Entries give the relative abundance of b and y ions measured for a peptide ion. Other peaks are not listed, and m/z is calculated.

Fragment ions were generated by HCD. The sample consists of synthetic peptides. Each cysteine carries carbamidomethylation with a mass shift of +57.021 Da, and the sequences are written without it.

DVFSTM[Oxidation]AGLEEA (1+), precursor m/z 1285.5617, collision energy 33
215.103 = 86 (b2); 348.140 = 13 (y3); 362.171 = 100 (b3); 449.203 = 29 (b4); 550.251 = 22 (b5);
589.283 = 27 (y6); 697.286 = 31 (b6); 736.318 = 17 (y7); 768.323 = 32 (b7); 825.345 = 55 (b8);
938.429 = 15 (b9)

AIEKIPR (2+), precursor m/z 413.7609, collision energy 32
175.119 = 11 (y1); 185.128 = 22 (b2); 257.179 = 4 (y4 2+); 272.172 = 35 (y2); 314.171 = 2 (b3);
321.700 = 6 (y5 2+); 378.242 = 8 (y6 2+); 385.256 = 24 (y3); 513.351 = 46 (y4); 555.350 = 2 (b5);
642.393 = 100 (y5); 755.477 = 3 (y6)

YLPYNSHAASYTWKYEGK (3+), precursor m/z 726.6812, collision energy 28
204.134 = 6 (y2); 277.155 = 14 (b2); 333.177 = 1 (y3); 496.240 = 5 (y4); 624.335 = 3 (y5);
652.320 = 2 (y11 2+); 720.849 = 3 (y12 2+); 764.365 = 3 (y13 2+); 810.414 = 4 (y6); 821.386 = 10 (y14 2+);
902.918 = 9 (y15 2+); 911.462 = 3 (y7); 951.444 = 100 (y16 2+); 1161.557 = 3 (y9); 1232.595 = 3 (y10);
1303.632 = 3 (y11)

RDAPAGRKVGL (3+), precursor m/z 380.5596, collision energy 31
132.102 = 23 (y1); 189.123 = 15 (y2); 220.616 = 3 (b4 2+); 272.135 = 39 (b2); 288.192 = 1 (y3);
343.172 = 100 (b3); 362.696 = 13 (b7 2+); 399.253 = 14 (y8 2+); 416.287 = 3 (y4); 426.744 = 60 (b8 2+);
434.772 = 4 (y9 2+); 476.278 = 11 (b9 2+); 504.789 = 21 (b10 2+); 511.262 = 4 (b5); 568.284 = 5 (b6);
572.388 = 2 (y5); 629.409 = 21 (y6); 700.446 = 23 (y7); 724.385 = 2 (b7); 797.499 = 8 (y8);
868.536 = 2 (y9)

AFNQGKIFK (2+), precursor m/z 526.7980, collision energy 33
147.113 = 52 (y1); 219.113 = 43 (b2); 294.181 = 46 (y2); 333.156 = 14 (b3); 360.724 = 3 (y6 2+);
407.265 = 23 (y3); 417.745 = 28 (y7 2+); 461.214 = 6 (b4); 491.279 = 28 (y8 2+); 535.360 = 8 (y4);
592.382 = 61 (y5); 646.331 = 7 (b6); 720.440 = 32 (y6); 759.415 = 17 (b7); 834.483 = 100 (y7);
906.483 = 7 (b8); 981.552 = 5 (y8)

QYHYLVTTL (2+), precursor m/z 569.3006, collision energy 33
132.102 = 51 (y1); 233.150 = 100 (y2); 292.129 = 2 (b2); 334.197 = 7 (y3); 353.171 = 10 (b5 2+);
429.188 = 47 (b3); 592.251 = 43 (b4); 705.336 = 69 (b5); 804.404 = 47 (b6); 905.452 = 12 (b7);
1006.499 = 4 (b8)

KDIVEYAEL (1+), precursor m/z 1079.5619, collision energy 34
244.129 = 100 (b2); 261.145 = 6 (y2); 332.182 = 6 (y3); 357.213 = 68 (b3); 456.282 = 70 (b4);
495.245 = 3 (y4); 585.324 = 71 (b5); 624.288 = 3 (y5); 748.388 = 53 (b6); 819.425 = 50 (b7);
948.467 = 35 (b8)

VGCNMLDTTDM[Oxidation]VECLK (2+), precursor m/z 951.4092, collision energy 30
147.113 = 6 (y1); 157.097 = 4 (b2); 260.197 = 14 (y2); 317.128 = 29 (b3); 420.228 = 52 (y3);
431.171 = 23 (b4); 549.270 = 47 (y4); 562.211 = 27 (b5); 648.339 = 18 (y5); 675.295 = 7 (b6);
790.322 = 4 (b7); 795.374 = 25 (y6); 910.401 = 24 (y7); 1011.449 = 33 (y8); 1112.496 = 54 (y9);
1227.523 = 100 (y10); 1340.607 = 64 (y11); 1471.648 = 15 (y12); 1585.691 = 13 (y13)

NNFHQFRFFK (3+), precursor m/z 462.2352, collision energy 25
147.113 = 10 (y1); 229.093 = 25 (b2); 294.181 = 2 (y2); 372.713 = 5 (y5 2+); 376.162 = 7 (b3);
436.742 = 17 (y6 2+); 441.250 = 1 (y3); 472.728 = 3 (b7 2+); 505.272 = 91 (y7 2+); 513.220 = 2 (b4);
546.262 = 4 (b8 2+); 578.806 = 100 (y8 2+); 597.351 = 2 (y4); 619.796 = 8 (b9 2+); 635.828 = 54 (y9 2+);
744.419 = 5 (y5); 872.478 = 11 (y6)

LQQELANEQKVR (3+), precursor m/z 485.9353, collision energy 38
175.119 = 61 (y1); 242.150 = 44 (b2); 265.674 = 2 (y4 2+); 274.187 = 41 (y2); 330.195 = 3 (y5 2+);
387.217 = 28 (y6 2+); 402.282 = 39 (y3); 422.735 = 44 (y7 2+); 479.277 = 25 (y8 2+); 499.251 = 5 (b4);
530.341 = 60 (y4); 543.799 = 8 (y9 2+); 607.828 = 3 (y10 2+); 659.383 = 47 (y5); 773.426 = 82 (y6);
844.464 = 100 (y7); 957.548 = 49 (y8); 1086.590 = 17 (y9)

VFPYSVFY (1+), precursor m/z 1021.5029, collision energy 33
247.144 = 100 (b2); 329.150 = 74 (y2); 344.197 = 52 (b3); 507.260 = 12 (b4); 594.292 = 99 (b5);
693.361 = 23 (b6); 775.366 = 77 (y6); 840.429 = 9 (b7); 922.435 = 10 (y7)

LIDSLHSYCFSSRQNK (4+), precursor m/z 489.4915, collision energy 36
147.113 = 58 (y1); 227.175 = 21 (b2); 261.156 = 16 (y2); 360.193 = 4 (y6 2+); 433.728 = 5 (y7 2+);
471.882 = 44 (y11 3+); 513.743 = 32 (y8 2+); 538.588 = 15 (y13 3+); 545.315 = 4 (y4); 576.930 = 17 (y14 3+);
595.275 = 23 (y9 2+); 632.347 = 43 (y5); 638.791 = 61 (y10 2+); 707.320 = 81 (y11 2+); 719.379 = 100 (y6);
807.378 = 18 (y13 2+); 864.892 = 19 (y14 2+); 866.448 = 76 (y7); 1026.479 = 41 (y8); 1189.542 = 34 (y9);
1276.574 = 42 (y10)

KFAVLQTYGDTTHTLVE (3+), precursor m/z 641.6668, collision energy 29
148.060 = 100 (y1); 247.129 = 36 (y2); 276.171 = 3 (b2); 280.184 = 2 (b5 2+); 344.213 = 6 (b6 2+);
347.208 = 5 (b3); 394.737 = 8 (b7 2+); 446.276 = 24 (b4); 559.360 = 27 (b5); 568.267 = 1 (y10 2+);
598.320 = 5 (y5); 687.419 = 18 (b6); 699.367 = 4 (y6); 731.870 = 10 (b13 2+); 782.394 = 37 (b14 2+);
788.466 = 25 (b7); 800.415 = 4 (y7); 838.936 = 22 (b15 2+); 888.470 = 15 (b16 2+); 915.442 = 4 (y8);
951.530 = 3 (b8); 972.463 = 25 (y9); 1123.578 = 2 (b10); 1135.527 = 6 (y10); 1236.574 = 3 (y11);
1325.674 = 2 (b12)

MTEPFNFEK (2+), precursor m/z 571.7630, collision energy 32
147.113 = 6 (y1); 233.095 = 21 (b2); 276.155 = 5 (y2); 362.138 = 2 (b3); 391.198 = 18 (y6 2+);
423.224 = 10 (y3); 506.243 = 7 (y8 2+); 537.267 = 17 (y4); 684.335 = 11 (y5); 781.388 = 100 (y6);
910.430 = 21 (y7); 1011.478 = 22 (y8)